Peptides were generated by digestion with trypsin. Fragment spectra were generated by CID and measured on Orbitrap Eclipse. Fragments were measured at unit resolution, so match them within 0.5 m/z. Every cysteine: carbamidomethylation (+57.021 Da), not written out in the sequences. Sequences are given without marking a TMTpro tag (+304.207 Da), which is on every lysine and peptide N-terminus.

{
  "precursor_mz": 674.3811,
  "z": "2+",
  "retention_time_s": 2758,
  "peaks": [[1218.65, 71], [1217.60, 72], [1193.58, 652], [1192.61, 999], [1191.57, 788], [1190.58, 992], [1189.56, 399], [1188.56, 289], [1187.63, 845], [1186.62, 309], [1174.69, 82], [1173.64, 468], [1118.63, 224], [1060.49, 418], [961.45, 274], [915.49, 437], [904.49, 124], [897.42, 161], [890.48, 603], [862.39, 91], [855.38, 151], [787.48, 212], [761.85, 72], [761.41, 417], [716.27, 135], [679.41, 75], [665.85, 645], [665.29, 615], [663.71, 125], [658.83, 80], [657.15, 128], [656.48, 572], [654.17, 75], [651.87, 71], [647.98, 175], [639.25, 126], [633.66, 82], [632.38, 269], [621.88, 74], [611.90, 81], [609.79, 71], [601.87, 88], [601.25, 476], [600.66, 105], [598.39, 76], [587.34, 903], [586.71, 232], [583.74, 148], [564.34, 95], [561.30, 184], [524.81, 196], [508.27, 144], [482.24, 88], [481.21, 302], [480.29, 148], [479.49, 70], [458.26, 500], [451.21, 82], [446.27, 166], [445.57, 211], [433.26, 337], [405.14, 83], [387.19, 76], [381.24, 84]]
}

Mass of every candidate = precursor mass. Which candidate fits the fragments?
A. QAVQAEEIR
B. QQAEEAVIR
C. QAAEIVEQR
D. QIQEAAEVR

QQAEEAVIR, option B. b and y ions matched to peaks: 5 for A, 14 for B, 5 for C and 4 for D.

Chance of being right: 99%
Fragment ions:
y(3)	387.19
b(1)	433.26
y(4)	458.26
b(2)	561.30
y(5)	587.34
b(3)	632.38
prec-H2O++	665.85
y(6)	716.27
b(4)	761.41
y(7)	787.48
b(5)	890.48
y(8)	915.49
b(6)	961.45
b(7)	1060.49
b(8)	1173.64
b(8) isotope	1174.69